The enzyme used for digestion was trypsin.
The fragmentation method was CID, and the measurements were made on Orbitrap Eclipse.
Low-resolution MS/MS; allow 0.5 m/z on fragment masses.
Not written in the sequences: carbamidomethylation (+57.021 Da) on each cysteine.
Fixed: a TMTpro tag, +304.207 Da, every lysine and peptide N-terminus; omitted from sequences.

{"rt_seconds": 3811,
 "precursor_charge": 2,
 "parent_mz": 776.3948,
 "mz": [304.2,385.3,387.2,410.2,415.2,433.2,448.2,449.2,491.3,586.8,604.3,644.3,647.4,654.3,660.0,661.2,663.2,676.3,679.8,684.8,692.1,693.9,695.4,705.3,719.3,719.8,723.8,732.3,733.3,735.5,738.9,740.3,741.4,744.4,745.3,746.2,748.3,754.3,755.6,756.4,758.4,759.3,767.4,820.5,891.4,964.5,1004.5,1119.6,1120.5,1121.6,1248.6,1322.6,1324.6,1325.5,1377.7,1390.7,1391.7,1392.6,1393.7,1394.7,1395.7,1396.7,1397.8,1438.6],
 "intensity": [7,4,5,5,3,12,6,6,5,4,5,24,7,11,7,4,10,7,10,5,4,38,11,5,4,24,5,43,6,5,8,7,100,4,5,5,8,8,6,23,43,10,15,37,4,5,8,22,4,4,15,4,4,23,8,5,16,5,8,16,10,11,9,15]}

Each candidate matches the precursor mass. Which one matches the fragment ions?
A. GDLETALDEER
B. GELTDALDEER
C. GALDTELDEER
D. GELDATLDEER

Best fit: B

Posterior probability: 99%
Matched peaks: 304.2 y2, 433.2 y3, 491.3 b2, 604.3 b3, 644.3 y5-NH3, 661.2 y5, 705.3 b4, 732.3 y6, 733.3 y6 iso1, 767.4 precursor-H2O^2, 820.5 b5, 891.4 b6, 1004.5 b7, 1119.6 b8, 1120.5 b8 iso1, 1248.6 b9, 1377.7 b10